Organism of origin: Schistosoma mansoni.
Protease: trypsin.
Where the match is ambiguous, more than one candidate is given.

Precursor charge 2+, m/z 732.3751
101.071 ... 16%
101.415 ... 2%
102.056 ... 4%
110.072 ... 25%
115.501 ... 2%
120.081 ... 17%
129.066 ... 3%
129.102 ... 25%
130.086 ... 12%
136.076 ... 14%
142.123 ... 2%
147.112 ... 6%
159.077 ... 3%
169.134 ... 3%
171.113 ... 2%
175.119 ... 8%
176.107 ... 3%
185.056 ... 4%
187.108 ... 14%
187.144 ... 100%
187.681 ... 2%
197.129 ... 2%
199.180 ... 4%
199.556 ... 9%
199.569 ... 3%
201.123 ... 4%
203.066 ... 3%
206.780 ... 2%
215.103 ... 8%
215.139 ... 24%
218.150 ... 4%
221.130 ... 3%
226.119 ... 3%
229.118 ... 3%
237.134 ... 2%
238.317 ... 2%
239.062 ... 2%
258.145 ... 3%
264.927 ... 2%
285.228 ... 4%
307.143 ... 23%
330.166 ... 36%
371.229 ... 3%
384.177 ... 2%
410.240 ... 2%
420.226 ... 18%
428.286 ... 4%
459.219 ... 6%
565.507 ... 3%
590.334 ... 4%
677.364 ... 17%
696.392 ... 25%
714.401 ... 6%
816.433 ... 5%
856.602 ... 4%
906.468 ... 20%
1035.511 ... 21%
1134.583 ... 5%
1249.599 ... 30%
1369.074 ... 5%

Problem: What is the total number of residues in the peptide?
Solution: 13 residues in total.

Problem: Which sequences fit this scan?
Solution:
#1 TIDVETQSGIIC[Carbamidomethyl]K	0.99

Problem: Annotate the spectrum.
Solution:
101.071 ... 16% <Q immonium>
101.415 ... 2% <unassigned>
102.056 ... 4% <E immonium>
110.072 ... 25% <unassigned>
115.501 ... 2% <unassigned>
120.081 ... 17% <unassigned>
129.066 ... 3% <unassigned>
129.102 ... 25% <y1-H2O>
130.086 ... 12% <y1-NH3>
136.076 ... 14% <unassigned>
142.123 ... 2% <unassigned>
147.112 ... 6% <y1>
159.077 ... 3% <unassigned>
169.134 ... 3% <unassigned>
171.113 ... 2% <internal GI>
175.119 ... 8% <unassigned>
176.107 ... 3% <unassigned>
185.056 ... 4% <unassigned>
187.108 ... 14% <internal DV-CO>
187.144 ... 100% <a2>
187.681 ... 2% <unassigned>
197.129 ... 2% <b2-H2O>
199.180 ... 4% <unassigned>
199.556 ... 9% <unassigned>
199.569 ... 3% <unassigned>
201.123 ... 4% <internal ID-CO>
203.066 ... 3% <unassigned>
206.780 ... 2% <unassigned>
215.103 ... 8% <internal DV>
215.139 ... 24% <b2>
218.150 ... 4% <unassigned>
221.130 ... 3% <unassigned>
226.119 ... 3% <unassigned>
229.118 ... 3% <internal ID>
237.134 ... 2% <unassigned>
238.317 ... 2% <unassigned>
239.062 ... 2% <unassigned>
258.145 ... 3% <internal SGI>
264.927 ... 2% <unassigned>
285.228 ... 4% <unassigned>
307.143 ... 23% <y2>
330.166 ... 36% <b3>
371.229 ... 3% <internal SGII>
384.177 ... 2% <unassigned>
410.240 ... 2% <unassigned>
420.226 ... 18% <y3>
428.286 ... 4% <unassigned>
459.219 ... 6% <unassigned>
565.507 ... 3% <unassigned>
590.334 ... 4% <y5>
677.364 ... 17% <y6>
696.392 ... 25% <unassigned>
714.401 ... 6% <unassigned>
816.433 ... 5% <unassigned>
856.602 ... 4% <unassigned>
906.468 ... 20% <y8>
1035.511 ... 21% <y9>
1134.583 ... 5% <y10>
1249.599 ... 30% <y11>
1369.074 ... 5% <unassigned>

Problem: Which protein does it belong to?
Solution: Protein CASC3 (A0A5K4F2I5), residues 761 to 773.

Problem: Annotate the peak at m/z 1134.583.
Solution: At m/z 1134.583 the ion is y10, which denotes the last 10 residues (VETQSGIICK), charge 1+.